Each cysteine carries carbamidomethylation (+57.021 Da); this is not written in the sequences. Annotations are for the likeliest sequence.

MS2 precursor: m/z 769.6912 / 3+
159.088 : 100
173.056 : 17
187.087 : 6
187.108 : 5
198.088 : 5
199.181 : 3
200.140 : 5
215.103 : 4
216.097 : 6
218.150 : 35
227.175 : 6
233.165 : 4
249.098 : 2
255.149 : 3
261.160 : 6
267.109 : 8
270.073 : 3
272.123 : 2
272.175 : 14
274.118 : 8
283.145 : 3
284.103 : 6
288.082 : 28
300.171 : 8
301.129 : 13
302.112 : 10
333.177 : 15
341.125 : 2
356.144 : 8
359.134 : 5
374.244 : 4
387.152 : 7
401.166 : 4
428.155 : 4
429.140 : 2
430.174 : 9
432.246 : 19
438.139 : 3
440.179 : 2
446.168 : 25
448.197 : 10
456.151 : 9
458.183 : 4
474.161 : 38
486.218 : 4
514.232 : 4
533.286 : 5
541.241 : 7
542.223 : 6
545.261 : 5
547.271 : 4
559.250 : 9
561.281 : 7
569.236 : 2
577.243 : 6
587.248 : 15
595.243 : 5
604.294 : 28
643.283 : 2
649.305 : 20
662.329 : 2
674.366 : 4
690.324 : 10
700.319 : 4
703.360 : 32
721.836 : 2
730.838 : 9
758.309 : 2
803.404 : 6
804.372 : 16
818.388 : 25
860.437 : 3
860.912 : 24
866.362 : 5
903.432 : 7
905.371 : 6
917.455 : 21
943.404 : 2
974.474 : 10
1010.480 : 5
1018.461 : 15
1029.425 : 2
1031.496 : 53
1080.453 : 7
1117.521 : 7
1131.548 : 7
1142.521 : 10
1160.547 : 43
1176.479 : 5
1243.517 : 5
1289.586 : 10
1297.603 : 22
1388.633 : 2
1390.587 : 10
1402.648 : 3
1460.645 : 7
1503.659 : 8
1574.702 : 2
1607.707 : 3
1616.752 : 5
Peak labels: y11 (1031.496) | y12 (1160.547) | b4 (474.161) | y2 (218.150) | y7 (703.360) | y6 (604.294) | b3 (288.082) | a4 (446.168) | y8 (818.388) | y16++ (860.912) | y13 (1297.603) | y9 (917.455) | y13++ (649.305) | y4 (432.246) | b2 (173.056) | y15++ (804.372) | y3 (333.177) | b5 (587.248) | WI-CO internal (272.175) | YH internal (301.129) | b12 (1390.587) | FYH internal (448.197) | DW internal (302.112) | y12-H2O (1142.521) | y10 (974.474) | b4-H2O (456.151) | a5 (559.250) | YHE internal (430.174) | y14++ (730.838) | DW-CO internal (274.118) | WI internal (300.171) | HE internal (267.109) | LFYH internal (561.281) | DVGD internal (387.152) | y14 (1460.645) | IL internal (227.175) | FYHE internal (577.243) | LF internal (261.160) | GDW internal (359.134) | VD-CO internal (187.108) | y2-H2O (200.140) | LF-CO internal (233.165) | VD internal (215.103) | y5 (547.271) | b6 (700.319) | ILF internal (374.244) | DVDA internal (401.166) | b3-H2O (270.073) | IL-CO internal (199.181) | y15 (1607.707) | b5-H2O (569.236) | GVD internal (272.123) | HE-H2O internal (249.098) | y14-H2O++ (721.836)
Assignment: DGDWILFYHEGGVDVGDVDAK, 99%
Modified residues: none
Elemental formula: C104H147N25O35
Theoretical neutral mass: 2306.0491 Da
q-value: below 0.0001
Source protein: ATP citrate synthase (acl2, A0A8S8ZNP2)
Protein positions: 147-167
Protein's organism: Sordaria macrospora
Order taken from the database: D1-G2, A20-K21

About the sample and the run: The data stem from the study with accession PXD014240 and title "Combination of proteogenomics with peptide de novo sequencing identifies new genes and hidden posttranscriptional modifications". Taxon: Sordaria macrospora. Conditions of this sample: strain: R19027 (wild type); genotype: wild type; genome: PRJNA391581; material: mycelium; time: 7 days; medium: BMM liquid medium; method: trypsin digestion, pH 8. Peptides were produced with trypsin as the protease.